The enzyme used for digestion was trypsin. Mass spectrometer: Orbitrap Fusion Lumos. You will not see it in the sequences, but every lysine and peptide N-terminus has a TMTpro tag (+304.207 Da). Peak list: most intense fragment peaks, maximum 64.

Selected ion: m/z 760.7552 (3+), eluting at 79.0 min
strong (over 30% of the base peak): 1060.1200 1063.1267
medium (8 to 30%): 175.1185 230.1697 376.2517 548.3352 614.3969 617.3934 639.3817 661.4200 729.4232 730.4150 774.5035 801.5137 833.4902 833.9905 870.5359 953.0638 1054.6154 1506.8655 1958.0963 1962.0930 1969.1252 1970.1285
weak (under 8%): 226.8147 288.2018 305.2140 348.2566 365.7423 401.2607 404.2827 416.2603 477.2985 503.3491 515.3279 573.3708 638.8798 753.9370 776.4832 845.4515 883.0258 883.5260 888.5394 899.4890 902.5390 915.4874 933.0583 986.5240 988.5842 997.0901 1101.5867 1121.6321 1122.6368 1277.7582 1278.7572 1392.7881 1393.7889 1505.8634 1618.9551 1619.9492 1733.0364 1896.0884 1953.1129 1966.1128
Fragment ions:
  175.1185 y1+
  288.2018 y2+
  305.2140 whole tag
  404.2827 b1+
  503.3491 b2+
  573.3708 y5+
  617.3934 b3+
  801.5137 b5+
  870.5359 b6-H2O+
  888.5394 b6+
  915.4874 y8+
  1101.5867 y10+
Suggested sequence: VVNIASYQVSP[Oxidation]NDVVSIR (confidence 50%)